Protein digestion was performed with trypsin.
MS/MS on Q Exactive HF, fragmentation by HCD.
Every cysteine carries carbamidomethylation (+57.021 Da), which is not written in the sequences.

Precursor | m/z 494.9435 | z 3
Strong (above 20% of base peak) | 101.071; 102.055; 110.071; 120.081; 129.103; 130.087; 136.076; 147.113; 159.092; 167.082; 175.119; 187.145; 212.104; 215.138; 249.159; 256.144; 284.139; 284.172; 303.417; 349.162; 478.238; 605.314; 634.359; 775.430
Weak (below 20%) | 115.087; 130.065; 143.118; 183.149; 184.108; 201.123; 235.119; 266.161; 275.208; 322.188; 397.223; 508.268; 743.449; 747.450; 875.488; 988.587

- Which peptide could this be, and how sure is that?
  * PNPWLQIDLMKK - 0.99

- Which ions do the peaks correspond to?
  101.071 → Imm-Q
129.103 → y1-H2O
130.087 → y1-NH3
147.113 → y1
159.092 → Imm-W
184.108 → a2
212.104 → b2
275.208 → y2
397.223 → internal PWL
634.359 → y5
747.450 → y6
988.587 → y8

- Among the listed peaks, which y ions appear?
  y1, y2, y5, y6 and y8.

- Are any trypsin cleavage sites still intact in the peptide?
  It contains 1, located after K11.

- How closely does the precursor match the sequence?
  Theory gives m/z 494.9428; the error is then +1.5 ppm.